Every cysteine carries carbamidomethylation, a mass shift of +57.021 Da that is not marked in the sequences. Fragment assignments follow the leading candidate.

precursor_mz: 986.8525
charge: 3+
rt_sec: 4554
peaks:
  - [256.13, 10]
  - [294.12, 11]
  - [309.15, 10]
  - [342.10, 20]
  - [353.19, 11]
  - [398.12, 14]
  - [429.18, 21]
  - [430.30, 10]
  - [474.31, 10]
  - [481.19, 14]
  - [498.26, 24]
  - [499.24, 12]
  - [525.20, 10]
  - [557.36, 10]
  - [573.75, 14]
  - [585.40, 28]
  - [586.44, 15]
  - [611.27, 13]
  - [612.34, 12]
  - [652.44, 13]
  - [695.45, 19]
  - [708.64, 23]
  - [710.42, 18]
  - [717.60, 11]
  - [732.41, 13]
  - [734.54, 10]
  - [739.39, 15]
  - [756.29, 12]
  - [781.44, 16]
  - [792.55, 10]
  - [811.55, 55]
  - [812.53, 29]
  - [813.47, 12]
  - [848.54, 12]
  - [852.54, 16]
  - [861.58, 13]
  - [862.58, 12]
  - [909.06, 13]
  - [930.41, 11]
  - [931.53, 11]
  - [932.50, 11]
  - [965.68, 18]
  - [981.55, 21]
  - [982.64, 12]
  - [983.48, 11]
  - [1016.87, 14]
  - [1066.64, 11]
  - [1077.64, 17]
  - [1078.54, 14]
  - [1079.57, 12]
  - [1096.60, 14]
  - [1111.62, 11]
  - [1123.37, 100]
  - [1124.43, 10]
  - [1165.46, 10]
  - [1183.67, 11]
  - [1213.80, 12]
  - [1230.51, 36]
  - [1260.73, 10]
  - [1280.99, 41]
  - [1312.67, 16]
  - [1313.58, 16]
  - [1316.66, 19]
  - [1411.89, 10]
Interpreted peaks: y6+ (652.44), y7+ +S (739.39), y8+ +L (852.54), y9+ +L (965.68), y10+ +T (1066.64), y11+ +F (1213.80), b8+ (848.54), b11++ +PPA (557.36), b12+ +F (1260.73), b7-NH3+ (732.41), b11-NH3+ or y20-H2O++ (1096.60), b23-H2O++ or b23-NH3++ (1230.51)
Peptide matches:
- VTGQHPEVPPAFWNNAFTLLSAVSLPR[Label:13C(6)15N(4)] (strong, 90%)
PTMs: a heavy SILAC label on R27
Calculated monoisotopic mass: 2957.5427 Da
Explained intensity: 17%
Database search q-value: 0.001
Protein: Nucleolar complex protein 4 homolog (NOC4L, Q9BVI4)
Protein positions: 195-221
Observed mass: 2957.536 Da
Order not shown by the fragments: V1-V8, P9-A11, W13-A16, A22-R27

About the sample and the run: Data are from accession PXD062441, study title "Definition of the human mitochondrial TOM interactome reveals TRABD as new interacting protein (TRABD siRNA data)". Biological source: Homo sapiens. Recorded for this sample: strain: HEK293 Flp-In T-REx; material: whole cell lysate; medium: SILAC DMEM high glucose with 10% dialyzed FBS; time: 72 h after siRNA transfection; silac mix: TRABD siRNA versus non-targeting siRNA. Cleaved with trypsin. MS instrument: Orbitrap Ascend | fragmentation: HCD. Low-resolution MS/MS; allow 0.5 m/z on fragment masses.